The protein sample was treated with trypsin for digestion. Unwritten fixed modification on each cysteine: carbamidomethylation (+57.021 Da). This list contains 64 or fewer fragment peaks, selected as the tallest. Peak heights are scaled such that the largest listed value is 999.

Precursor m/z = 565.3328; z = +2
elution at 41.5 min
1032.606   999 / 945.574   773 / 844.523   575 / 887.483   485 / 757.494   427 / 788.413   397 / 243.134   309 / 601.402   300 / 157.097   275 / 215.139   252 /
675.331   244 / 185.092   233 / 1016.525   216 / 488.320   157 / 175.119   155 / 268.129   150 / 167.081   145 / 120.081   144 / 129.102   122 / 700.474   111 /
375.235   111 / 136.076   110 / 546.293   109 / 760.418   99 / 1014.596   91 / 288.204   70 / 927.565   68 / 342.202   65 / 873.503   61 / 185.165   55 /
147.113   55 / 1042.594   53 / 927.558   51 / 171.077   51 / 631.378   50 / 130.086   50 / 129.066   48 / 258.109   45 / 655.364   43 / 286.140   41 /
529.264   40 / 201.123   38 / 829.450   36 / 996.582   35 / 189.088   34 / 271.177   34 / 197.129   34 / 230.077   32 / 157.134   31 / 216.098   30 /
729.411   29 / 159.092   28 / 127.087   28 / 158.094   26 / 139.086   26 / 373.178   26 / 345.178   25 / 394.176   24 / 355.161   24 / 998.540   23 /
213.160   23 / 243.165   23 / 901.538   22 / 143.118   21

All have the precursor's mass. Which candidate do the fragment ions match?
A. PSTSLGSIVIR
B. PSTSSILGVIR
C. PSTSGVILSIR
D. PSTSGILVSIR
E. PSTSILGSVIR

Selected: C, PSTSGVILSIR.

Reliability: 0.99
Assignments:
157.097 a2
158.094 y1-17
167.081 b2-18
171.077 int(ST-18)
175.119 y1
185.092 b2
185.165 int(VI-28)
189.088 int(ST)
201.123 int(LS)
213.160 int(VI)
268.129 b3-18
271.177 y2-17
286.140 b3
288.204 y2
345.178 int(TSGV)
355.161 b4-18
375.235 y3
488.320 y4
529.264 b6
601.402 y5
700.474 y6
757.494 y7
844.523 y8
927.565 y9-18
945.574 y9
1014.596 y10-18
1032.606 y10